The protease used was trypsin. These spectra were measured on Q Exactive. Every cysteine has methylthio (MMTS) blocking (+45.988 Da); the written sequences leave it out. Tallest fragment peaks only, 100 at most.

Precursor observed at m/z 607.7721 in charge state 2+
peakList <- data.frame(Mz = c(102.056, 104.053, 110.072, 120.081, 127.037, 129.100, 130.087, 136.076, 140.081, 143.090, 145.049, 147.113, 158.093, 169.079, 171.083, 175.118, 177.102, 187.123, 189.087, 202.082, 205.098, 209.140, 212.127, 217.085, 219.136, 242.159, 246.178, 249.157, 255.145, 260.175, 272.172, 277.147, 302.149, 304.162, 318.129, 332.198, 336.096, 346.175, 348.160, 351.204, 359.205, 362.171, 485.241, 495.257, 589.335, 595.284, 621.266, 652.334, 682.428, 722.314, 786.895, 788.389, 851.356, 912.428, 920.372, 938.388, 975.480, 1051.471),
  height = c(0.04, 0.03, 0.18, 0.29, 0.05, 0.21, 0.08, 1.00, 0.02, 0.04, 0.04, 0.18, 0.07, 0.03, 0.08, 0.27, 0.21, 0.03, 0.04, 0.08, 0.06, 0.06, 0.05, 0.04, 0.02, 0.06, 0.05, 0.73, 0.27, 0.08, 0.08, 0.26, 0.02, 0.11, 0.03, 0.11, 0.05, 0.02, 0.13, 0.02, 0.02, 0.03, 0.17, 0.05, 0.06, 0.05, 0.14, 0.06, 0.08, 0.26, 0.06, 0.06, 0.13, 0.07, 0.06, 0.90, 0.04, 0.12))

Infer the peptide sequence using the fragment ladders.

The precursor ion (m/z 607.7721, charge 2+) has a neutral mass of 1213.530 Da.

y series, read from the C-terminus, beginning at water plus a proton (19.018):
y1 175.118: +156.100 = R
y2 304.162: +129.044 = E
y ion 621.266: +317.104 = a gap consistent with M + W
y ion 722.314: +101.048 = T
y ion 851.356: +129.042 = E
y ion 938.388: +87.032 = S
y ion 1051.471: +113.083 = L/I
Last y -> MH+ (whole peptide): 163.07 = Y

Result: YLSET(317.104 Da)ER, incomplete where a mass is shown. Mass does not tell L from I, so L stands for either.

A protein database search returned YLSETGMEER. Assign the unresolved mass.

GME weighs 317.105, for the gap of 317.104.
Peptide mass: 1213.529 Da (calculated).

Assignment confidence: secure
Fragment assignments: imm. E 102.056 | imm. M 104.053 | imm. Y 136.076 | y1-NH3 158.093 | y1 175.118 | a2 249.157 | y2 304.162 | int. SET 318.129 | b3-H2O 346.175 | y5 621.266 | y6 722.314 | y7 851.356 | y8-H2O 920.372 | y8 938.388 | y9 1051.471